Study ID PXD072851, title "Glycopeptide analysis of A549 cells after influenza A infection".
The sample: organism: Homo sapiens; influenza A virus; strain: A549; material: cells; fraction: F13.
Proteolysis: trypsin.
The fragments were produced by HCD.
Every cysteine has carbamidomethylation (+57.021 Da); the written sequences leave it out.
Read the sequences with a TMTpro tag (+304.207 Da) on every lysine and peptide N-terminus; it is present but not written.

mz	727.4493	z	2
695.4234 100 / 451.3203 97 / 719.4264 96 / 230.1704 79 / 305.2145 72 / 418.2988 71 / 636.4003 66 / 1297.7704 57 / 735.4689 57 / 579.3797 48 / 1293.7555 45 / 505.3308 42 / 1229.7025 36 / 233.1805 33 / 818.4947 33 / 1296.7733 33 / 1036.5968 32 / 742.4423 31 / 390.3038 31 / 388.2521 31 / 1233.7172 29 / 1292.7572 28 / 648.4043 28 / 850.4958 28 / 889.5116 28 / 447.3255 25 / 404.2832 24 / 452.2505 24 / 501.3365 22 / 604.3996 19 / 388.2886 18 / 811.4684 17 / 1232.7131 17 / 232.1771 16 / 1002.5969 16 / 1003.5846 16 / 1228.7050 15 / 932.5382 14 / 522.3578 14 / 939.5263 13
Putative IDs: {"LSVDVGGAK": "99%"}
Modified residues: only the fixed ones | Elemental formula: C52[13C]14H114N12[15N]4O19 | Mass error: +3.0 ppm | Cleavages seen: 8 of 8 | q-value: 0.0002 | From protein: Proton-coupled zinc antiporter SLC30A5 (SLC30A5, Q8TAD4) | Species: Homo sapiens | Observed mass: 1452.884 Da
Peak identities: {"y1": 451.3203, "b4": 719.4264, "tag ion": 305.2145, "b1": 418.2988, "y4": 636.4003, "y5": 735.4689, "y3": 579.3797, "b2": 505.3308, "b5": 818.4947, "y8": 1036.5968, "a1": 390.3038, "y6": 850.4958, "b3": 604.3996, "b7": 932.5382, "y2": 522.3578}